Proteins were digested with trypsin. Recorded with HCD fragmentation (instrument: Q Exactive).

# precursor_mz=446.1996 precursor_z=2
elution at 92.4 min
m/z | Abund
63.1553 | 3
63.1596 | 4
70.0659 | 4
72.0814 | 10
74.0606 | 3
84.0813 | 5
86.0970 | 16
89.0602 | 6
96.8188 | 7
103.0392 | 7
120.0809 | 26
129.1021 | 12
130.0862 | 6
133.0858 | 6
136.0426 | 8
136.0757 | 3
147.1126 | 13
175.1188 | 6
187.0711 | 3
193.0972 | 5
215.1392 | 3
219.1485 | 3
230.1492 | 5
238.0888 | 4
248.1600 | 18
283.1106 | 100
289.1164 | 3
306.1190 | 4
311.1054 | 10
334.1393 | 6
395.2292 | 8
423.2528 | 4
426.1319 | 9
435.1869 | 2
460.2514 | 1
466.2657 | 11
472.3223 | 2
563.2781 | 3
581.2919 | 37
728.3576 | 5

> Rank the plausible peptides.
M(diox)FDAFTK
Match probability: 90%

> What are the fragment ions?
| m/z | ion |
|---|---|
| 283.1106 | a2 |
| 581.2919 | y5 |
| 120.0809 | imm F |
| 248.1600 | y2 |
| 147.1126 | y1 |
| 129.1021 | y1-18 |
| 466.2657 | y4 |
| 311.1054 | b2 |
| 426.1319 | b3 |
| 136.0426 | a1 |
| 395.2292 | y3 |
| 334.1393 | int(FDA) |
| 130.0862 | y1-17 |
| 230.1492 | y2-18 |
| 84.0813 | imm K-17 |
| 728.3576 | y6 |
| 563.2781 | y5-18 |
| 74.0606 | imm T |
| 187.0711 | int(DA) |
| 435.1869 | int(DAFT) |